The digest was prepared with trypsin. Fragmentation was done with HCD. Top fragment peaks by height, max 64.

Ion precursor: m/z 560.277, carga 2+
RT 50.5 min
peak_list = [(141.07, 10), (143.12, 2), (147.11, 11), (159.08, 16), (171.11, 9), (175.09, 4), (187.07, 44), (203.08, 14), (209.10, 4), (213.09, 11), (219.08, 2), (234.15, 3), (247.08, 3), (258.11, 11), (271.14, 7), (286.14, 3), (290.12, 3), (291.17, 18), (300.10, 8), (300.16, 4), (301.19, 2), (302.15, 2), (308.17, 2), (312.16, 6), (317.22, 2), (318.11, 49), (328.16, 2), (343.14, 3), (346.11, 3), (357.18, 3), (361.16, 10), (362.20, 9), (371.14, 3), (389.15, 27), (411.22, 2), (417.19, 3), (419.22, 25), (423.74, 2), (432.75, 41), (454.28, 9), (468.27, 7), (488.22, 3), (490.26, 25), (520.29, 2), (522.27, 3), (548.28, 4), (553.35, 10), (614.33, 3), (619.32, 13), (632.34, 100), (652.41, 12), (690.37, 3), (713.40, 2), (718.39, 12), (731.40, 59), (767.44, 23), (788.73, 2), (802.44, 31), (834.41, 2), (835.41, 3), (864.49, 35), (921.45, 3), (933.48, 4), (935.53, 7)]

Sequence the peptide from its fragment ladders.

The neutral mass is 1118.539 Da for the 2+ precursor at m/z 560.277.

y series, read from the C-terminus, beginning at water plus a proton (19.018):
y1 147.11: +128.09 = K
y2 234.15: +87.04 = S
y3 291.17: +57.02 = G
y4 362.20: +71.03 = A
y5 419.22: +57.02 = G
y6 490.26: +71.04 = A
y8 632.34: +142.08 = possibly A + A
y9 731.40: +99.06 = V
y10 802.44: +71.04 = A
y11 933.48: +131.04 = M
Last y ion to MH+: 186.07 = tentatively W, or A + D, or E + G, order unknown

Series: b; read from: N-terminus; start: a proton (1.007):
b(n) 187.07: +186.06 = tentatively W, or A + D, or E + G, order unknown
b(n) 318.11: +131.04 = M
b(n) 389.15: +71.04 = A
b(n) 488.22: +99.07 = V

Together the steps give <gap 186.06>MAV<gap 142.08>AGAGSK, with each open stretch written as its mass.

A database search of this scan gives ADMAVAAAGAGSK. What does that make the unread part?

186.06 Da is AD, whose residues add up to 186.064.
142.08 Da is AA, whose residues add up to 142.074.
The peptide's calculated mass is 1118.539 Da.

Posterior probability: 0.99
Peak assignments: 147.11 [y1], 234.15 [y2], 291.17 [y3], 362.20 [y4], 419.22 [y5], 490.26 [y6], 632.34 [y8], 731.40 [y9], 802.44 [y10], 933.48 [y11], 187.07 [b2], 318.11 [b3], 389.15 [b4], 488.22 [b5], 614.33 [y8-18], 713.40 [y9-18], 300.10 [b3-18], 371.14 [b4-18], 159.08 [a2], 290.12 [a3], 361.16 [a4], 143.12 [AV-28 internal], 171.11 [AV internal], 175.09 [MA-28 internal], 203.08 [MA internal], 219.08 [DM-28 internal], 247.08 [DM internal], 271.14 [AAAG internal], 302.15 [MAV internal]